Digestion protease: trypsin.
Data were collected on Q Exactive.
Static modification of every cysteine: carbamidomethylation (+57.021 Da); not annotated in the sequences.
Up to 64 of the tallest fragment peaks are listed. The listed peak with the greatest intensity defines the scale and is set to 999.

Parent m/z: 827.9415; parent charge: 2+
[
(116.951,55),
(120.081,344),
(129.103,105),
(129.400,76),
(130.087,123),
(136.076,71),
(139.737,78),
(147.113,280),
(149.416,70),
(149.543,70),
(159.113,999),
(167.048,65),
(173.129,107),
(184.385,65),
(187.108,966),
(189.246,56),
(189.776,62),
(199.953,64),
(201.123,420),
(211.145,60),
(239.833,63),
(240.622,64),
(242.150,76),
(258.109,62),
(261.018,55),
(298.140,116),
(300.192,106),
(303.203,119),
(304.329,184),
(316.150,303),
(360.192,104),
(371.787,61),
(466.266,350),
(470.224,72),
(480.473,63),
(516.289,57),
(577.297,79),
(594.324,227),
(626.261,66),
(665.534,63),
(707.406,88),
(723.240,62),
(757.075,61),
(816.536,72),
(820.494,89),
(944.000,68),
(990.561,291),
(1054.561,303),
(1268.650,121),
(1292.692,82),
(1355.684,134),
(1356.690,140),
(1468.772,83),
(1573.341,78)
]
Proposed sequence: SVISDVSM(ox)LLQYGVK [99%]
Modified residues: oxidation on M8
Elemental formula: C73H123N17O24S
Monoisotopic mass: 1653.8648 Da
Error: +2.2 ppm
Share of listed intensity explained: 70%
Observed mass: 1653.868 Da
Fragment annotation: 147.113 y1+, 303.203 y3+, 466.266 y4+, 594.324 y5+, 707.406 y6+, 820.494 y7+, 1054.561 y9+, 1268.650 y11+, 1355.684 y12+, 1468.772 y13+, 187.108 b2+, 300.192 b3+, 129.103 y1-H2O+, 130.087 y1-NH3+, 577.297 y5-NH3+, 990.561 y9-CH4SO+, 159.113 a2+, 173.129 internal IS-CO, 201.123 internal IS, 242.150 internal LQ, 298.140 internal ISD-H2O, 316.150 internal ISD, 136.076 Y immonium, 1356.690 y12+ isotope